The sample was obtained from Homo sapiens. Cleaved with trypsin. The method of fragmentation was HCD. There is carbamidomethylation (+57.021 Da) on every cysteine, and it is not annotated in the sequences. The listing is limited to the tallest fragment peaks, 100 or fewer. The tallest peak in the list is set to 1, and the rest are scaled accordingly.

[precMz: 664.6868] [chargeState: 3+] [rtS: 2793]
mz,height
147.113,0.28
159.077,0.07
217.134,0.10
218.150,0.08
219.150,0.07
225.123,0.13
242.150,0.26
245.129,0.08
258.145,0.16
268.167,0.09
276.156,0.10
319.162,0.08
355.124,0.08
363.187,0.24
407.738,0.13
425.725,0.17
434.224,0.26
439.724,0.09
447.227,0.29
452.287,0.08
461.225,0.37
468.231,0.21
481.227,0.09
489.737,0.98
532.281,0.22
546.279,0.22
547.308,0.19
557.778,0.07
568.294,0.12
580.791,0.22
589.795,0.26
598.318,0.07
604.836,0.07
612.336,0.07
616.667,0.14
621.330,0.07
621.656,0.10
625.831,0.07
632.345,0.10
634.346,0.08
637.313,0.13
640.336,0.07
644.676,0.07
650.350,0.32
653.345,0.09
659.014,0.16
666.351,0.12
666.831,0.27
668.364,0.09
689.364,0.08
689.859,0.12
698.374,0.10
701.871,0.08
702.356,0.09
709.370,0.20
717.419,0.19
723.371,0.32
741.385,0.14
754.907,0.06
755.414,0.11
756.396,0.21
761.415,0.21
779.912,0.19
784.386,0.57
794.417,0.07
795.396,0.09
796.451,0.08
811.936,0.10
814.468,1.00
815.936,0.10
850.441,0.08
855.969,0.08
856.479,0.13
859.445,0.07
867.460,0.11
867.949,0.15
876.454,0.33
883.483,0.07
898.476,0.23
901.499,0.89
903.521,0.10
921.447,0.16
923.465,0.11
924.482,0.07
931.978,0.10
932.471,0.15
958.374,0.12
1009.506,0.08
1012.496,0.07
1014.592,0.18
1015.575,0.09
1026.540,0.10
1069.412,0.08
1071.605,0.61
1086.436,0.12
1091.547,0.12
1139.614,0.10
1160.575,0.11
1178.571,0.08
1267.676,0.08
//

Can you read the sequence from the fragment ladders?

The precursor appears at m/z 664.6868 with charge 3+; its neutral mass is 1991.039 Da.

y-ion series, C-terminus onward, starting at 19.018 (water plus a proton):
y1 147.113: +128.095 = K
y2 276.156: +129.043 = E
y3 363.187: +87.031 = S
y4 434.224: +71.037 = A
y5 547.308: +113.084 = L/I
y7 717.419: +170.111 = maybe A + V, or G + L/I; order not shown
y8 814.468: +97.049 = P
y9 901.499: +87.031 = S
y10 1014.592: +113.093 = L/I
y11 1071.605: +57.013 = G
Gap from the last y ion to MH+: 920.44 = a gap that this step does not resolve

The b ions, taken from the N-terminus, build up from a proton (1.007):
b? 637.313: +636.306 = a gap that this step does not resolve
b? 784.386: +147.073 = F
b? 921.447: +137.061 = H
b? 1091.547: +170.100 = maybe A + V, or G + L/I; order not shown
b? 1178.571: +87.024 = S

Result: [636.306]FHGLSP[170.111]LASEK, incomplete where a mass is shown. I and L are not distinguished.

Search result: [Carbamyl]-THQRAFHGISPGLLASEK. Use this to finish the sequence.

- [Carbamyl]-THQRA: calculated 636.309, observed 636.306
- GL: calculated 170.106, observed 170.111
Peptide mass: 1991.034 Da (calculated).

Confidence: 99%
Peak annotations: y1 147.11, internal-AS 159.08, y2-H2O 258.15, internal-PGL 268.17, y2 276.16, b5^2 319.16, y3 363.19, y8^2 407.74, y4 434.22, internal-PGLLA 452.29, b7^2 461.23, b8-NH3^2 481.23, b8^2 489.74, b9^2 546.28, y5 547.31, b10-H2O^2 580.79, b10^2 589.80, y12^2 604.84, y17^3 616.67, b5 637.31, prec-NH3^3 659.01, b12^2 666.83, y7 717.42, b13^2 723.37, b14^2 779.91, b6 784.39, y8-H2O 796.45, y8 814.47, b16-NH3^2 850.44, y16^2 855.97, y9-H2O 883.48, y9 901.50, b7 921.45, b17^2 923.47, y10 1014.59, y11 1071.61, b9 1091.55, b10-H2O 1160.58, b10 1178.57